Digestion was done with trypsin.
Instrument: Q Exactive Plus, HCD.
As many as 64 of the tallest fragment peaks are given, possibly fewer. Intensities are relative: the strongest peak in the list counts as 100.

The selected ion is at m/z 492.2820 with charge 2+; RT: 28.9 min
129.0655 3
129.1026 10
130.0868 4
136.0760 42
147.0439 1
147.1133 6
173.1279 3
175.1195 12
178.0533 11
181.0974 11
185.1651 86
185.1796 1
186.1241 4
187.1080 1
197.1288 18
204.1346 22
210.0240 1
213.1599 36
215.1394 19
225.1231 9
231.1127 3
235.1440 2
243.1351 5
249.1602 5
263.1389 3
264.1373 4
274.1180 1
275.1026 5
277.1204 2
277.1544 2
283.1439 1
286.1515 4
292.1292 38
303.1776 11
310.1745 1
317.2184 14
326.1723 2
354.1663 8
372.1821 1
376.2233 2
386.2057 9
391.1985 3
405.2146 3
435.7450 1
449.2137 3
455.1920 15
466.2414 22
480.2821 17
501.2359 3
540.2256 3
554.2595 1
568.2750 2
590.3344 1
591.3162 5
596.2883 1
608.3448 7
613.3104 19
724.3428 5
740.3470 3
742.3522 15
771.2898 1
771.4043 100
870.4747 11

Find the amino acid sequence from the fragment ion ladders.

The precursor m/z of 492.2820 at charge 2+ translates to a neutral mass of 982.549 Da.

Start at 19.018 (water plus a proton) and follow the y series from the C-terminus:
y1 147.1133: +128.0955 = K
y2 204.1346: +57.0213 = G
y3 317.2184: +113.0838 = L/I
y4 480.2821: +163.0637 = Y
y5 608.3448: +128.0627 = Q
y6 771.4043: +163.0595 = Y
y7 870.4747: +99.0704 = V
From the last y ion up to MH+: 113.08 = L/I

b ions: N-terminus first, starting mass one proton (1.007):
b2 213.1599: +212.1526 = possibly L/I + V
b3 376.2233: +163.0634 = Y

Match = LVYQYIGK, mass (calc.) = 982.549 Da. Telling L from I takes more than these masses.

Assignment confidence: almost certain, 99%
Fragment assignments: y1 = 147.1133, y2 = 204.1346, y3 = 317.2184, y4 = 480.2821, y5 = 608.3448, y6 = 771.4043, y6^2 = 386.2057, y7 = 870.4747, y7^2 = 435.7450, b2 = 213.1599, b3 = 376.2233, y1-H2O = 129.1026, y1-NH3 = 130.0868, y2-H2O = 186.1241, y2-NH3 = 187.1080, y5-NH3 = 591.3162, a2 = 185.1651, VY-CO internal = 235.1440, YI-CO internal = 249.1602, VY internal = 263.1389, YI internal = 277.1544, YQ internal = 292.1292, VYQ internal = 391.1985, QYI internal = 405.2146, YQY internal = 455.1920, VYQY internal = 554.2595, YQYI internal = 568.2750, Y immonium = 136.0760